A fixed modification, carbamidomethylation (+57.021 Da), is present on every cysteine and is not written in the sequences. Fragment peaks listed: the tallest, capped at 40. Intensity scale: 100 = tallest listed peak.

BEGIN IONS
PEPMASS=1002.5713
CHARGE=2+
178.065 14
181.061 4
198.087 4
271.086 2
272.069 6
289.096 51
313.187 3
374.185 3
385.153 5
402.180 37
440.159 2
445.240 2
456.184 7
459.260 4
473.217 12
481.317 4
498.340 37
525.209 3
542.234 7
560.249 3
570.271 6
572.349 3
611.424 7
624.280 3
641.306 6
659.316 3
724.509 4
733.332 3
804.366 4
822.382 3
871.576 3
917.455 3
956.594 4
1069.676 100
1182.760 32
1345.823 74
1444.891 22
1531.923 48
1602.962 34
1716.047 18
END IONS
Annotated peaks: 271.086 [b(2)-H2O] | 272.069 [b(2)-NH3] | 289.096 [b(2)] | 313.187 [int QLA] | 374.185 [a(3)] | 385.153 [b(3)-NH3] | 402.180 [b(3)] | 459.260 [int LPTF] | 473.217 [b(4)] | 481.317 [y(4)-NH3] | 498.340 [y(4)] | 542.234 [b(5)-H2O] | 560.249 [b(5)] | 611.424 [y(5)] | 641.306 [b(6)-H2O] | 659.316 [b(6)] | 724.509 [y(6)] | 804.366 [b(7)-H2O] | 822.382 [b(7)] | 871.576 [y(7)] | 917.455 [b(8)-H2O] | 1069.676 [y(9)] | 1182.760 [y(10)] | 1345.823 [y(11)] | 1444.891 [y(12)] | 1531.923 [y(13)] | 1602.962 [y(14)] | 1716.047 [y(15)]
Sequences that fit:
1. CQLASVYLPTFLIPLRL (0.99)
Mods: only the fixed ones
Intensity explained: 91%
Protein: Efficient mitochondria targeting-associated protein 19 (EMA19, Q12155)
Position in protein: 142-158
Specificity: one end was not made by the enzyme
Order taken from the database: C1-Q2, P9-T10, P14-L17

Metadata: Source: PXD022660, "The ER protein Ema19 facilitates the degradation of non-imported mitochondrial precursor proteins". Organisms in this study: Chlamydomonas reinhardtii and Saccharomyces cerevisiae. The study asks how the ER membrane protein Ema19 affects the fate of mitochondrial precursor proteins that fail to be imported in yeast. Sample details: material: cell lysate; medium: full medium with 2% glucose; extract: GFP-Trap co-immunoprecipitation, on-bead tryptic digest. The proteins were cleaved with trypsin. Instrument | Q Exactive HF. These are deconvoluted peaks, so an ion of higher charge, the precursor included, can appear at its 1+ m/z.